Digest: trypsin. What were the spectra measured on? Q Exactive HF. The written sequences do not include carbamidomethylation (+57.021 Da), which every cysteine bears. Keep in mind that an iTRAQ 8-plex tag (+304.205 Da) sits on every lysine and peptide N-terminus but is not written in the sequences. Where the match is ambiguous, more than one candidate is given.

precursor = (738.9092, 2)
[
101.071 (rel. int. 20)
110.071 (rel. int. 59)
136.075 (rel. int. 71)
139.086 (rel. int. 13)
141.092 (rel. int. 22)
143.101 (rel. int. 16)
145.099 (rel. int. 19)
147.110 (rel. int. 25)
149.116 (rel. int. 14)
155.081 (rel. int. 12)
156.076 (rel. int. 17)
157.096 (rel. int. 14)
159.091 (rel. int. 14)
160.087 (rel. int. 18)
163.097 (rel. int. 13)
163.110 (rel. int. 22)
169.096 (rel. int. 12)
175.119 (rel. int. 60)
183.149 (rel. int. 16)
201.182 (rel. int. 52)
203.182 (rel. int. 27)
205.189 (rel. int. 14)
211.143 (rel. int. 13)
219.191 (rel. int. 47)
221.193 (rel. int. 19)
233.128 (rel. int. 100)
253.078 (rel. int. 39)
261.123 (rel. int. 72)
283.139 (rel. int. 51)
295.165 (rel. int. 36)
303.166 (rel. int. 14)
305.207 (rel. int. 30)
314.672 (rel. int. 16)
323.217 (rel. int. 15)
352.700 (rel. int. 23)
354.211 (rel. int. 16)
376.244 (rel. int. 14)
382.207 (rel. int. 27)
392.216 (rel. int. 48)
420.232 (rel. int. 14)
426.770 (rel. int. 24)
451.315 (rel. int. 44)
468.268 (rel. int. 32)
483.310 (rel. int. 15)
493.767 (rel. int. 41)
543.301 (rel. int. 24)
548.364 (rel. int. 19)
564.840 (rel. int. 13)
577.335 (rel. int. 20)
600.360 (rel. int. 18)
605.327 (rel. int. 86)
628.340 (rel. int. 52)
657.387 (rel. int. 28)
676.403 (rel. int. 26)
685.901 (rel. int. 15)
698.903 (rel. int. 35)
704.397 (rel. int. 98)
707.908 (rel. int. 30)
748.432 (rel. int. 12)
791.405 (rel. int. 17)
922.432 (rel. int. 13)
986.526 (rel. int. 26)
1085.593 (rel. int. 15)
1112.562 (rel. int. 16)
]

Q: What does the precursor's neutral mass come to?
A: First m/z − 1.00728, then × 2: 1475.804 Da.

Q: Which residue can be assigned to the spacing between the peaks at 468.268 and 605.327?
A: The peaks are 137.059 apart, matching histidine (H) with residue mass 137.059.

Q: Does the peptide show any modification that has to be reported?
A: No.

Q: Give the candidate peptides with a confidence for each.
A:
#1 YHVPANVPYI 98%

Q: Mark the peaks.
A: 110.071 (H immonium), 136.075 (Y immonium), 283.139 (internal PAN), 295.165 (y2), 382.207 (internal VPAN), 392.216 (y3), 468.268 (b1), 493.767 (b6^2), 543.301 (b7^2), 577.335 (a2), 605.327 (b2), 676.403 (a3), 704.397 (b3), 986.526 (b6), 1085.593 (b7)